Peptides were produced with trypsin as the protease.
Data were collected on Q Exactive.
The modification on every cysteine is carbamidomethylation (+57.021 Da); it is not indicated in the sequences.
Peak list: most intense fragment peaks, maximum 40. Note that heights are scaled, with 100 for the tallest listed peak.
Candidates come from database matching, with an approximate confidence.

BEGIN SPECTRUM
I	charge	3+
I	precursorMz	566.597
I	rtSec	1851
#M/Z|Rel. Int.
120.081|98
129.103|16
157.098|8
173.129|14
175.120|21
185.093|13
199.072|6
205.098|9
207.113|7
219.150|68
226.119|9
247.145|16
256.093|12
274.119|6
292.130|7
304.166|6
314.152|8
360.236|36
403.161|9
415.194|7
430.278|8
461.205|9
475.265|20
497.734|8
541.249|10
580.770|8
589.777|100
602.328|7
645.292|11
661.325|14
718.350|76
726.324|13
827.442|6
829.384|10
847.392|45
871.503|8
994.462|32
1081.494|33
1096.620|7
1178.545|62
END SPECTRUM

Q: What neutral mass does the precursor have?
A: 1696.769 Da = 3 × (m/z − 1.00728).

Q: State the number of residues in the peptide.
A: Its length is 16 residues.

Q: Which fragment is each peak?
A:
175.120 → y1
360.236 → y3
475.265 → y4
661.325 → y6
718.350 → y7
847.392 → y8
994.462 → y9
497.734 → y9^2+
1081.494 → y10
541.249 → y10^2+
1178.545 → y11
589.777 → y11^2+
726.324 → y14^2+
247.145 → b2
304.166 → b3
829.384 → y8-H2O
415.194 → y8-H2O^2+
580.770 → y11-H2O^2+
645.292 → y12-H2O^2+
219.150 → a2
157.098 → int PS-CO
185.093 → int PS
205.098 → int FG
274.119 → int FGS-H2O
292.130 → int FGS
461.205 → int EPSF
120.081 → Imm-F

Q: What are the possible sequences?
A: VFGSEPSFEGADDGKR, 99%